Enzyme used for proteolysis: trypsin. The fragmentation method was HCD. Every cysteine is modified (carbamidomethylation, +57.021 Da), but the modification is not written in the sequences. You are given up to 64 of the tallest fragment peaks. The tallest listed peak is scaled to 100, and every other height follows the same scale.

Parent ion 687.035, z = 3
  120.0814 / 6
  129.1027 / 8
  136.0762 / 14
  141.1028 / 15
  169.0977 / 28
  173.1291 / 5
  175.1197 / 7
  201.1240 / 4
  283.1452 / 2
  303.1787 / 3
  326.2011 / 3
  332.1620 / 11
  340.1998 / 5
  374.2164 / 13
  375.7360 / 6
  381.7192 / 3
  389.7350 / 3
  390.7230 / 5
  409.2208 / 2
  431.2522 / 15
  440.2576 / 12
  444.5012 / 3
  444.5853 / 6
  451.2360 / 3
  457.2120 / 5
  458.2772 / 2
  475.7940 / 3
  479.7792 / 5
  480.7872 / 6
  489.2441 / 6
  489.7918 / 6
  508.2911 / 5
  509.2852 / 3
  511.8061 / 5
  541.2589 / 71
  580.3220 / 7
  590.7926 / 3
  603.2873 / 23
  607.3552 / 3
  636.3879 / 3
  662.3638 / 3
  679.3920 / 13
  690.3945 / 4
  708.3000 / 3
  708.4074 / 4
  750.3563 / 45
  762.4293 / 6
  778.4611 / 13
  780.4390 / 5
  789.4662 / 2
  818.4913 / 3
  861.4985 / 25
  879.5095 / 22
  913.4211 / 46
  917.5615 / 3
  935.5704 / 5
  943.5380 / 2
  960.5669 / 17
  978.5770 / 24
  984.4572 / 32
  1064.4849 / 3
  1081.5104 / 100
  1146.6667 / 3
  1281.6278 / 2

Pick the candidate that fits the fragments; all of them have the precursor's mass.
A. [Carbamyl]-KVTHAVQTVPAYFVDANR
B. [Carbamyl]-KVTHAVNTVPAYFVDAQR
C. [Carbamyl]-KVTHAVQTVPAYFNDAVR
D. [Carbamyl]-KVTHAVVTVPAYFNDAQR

D; [Carbamyl]-KVTHAVVTVPAYFNDAQR. Per candidate, the matched b and y ions number 5 for A, 8 for B, 5 for C and 24 for D.

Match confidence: very strong
Annotated peaks:
* 175.1197 = y1 +R
* 303.1787 = y2 +Q
* 374.2164 = y3 +A
* 489.2441 = y4 +D
* 603.2873 = y5 +N
* 750.3563 = y6 +F
* 913.4211 = y7 +Y
* 457.2120 = y7^2
* 984.4572 = y8 +A
* 1081.5104 = y9 +P
* 541.2589 = y9^2
* 590.7926 = y10^2 +V
* 1281.6278 = y11 +T
* 509.2852 = b4
* 580.3220 = b5 +A
* 679.3920 = b6 +V
* 340.1998 = b6^2
* 778.4611 = b7 +V
* 389.7350 = b7^2
* 879.5095 = b8 +T
* 440.2576 = b8^2
* 978.5770 = b9 +V
* 489.7918 = b9^2
* 1146.6667 = b11 +PA
* 1064.4849 = y9-NH3
* 662.3638 = b6-NH3
* 861.4985 = b8-H2O
* 431.2522 = b8-H2O^2
* 960.5669 = b9-H2O
* 480.7872 = b9-H2O^2
* 141.1028 = int. PA-CO
* 169.0977 = int. PA
* 173.1291 = int. VT-CO
* 201.1240 = int. VT
* 332.1620 = int. PAY
* 409.2208 = int. VTHA
* 708.3000 = int. PAYFND
* 120.0814 = immonium F
* 136.0762 = immonium Y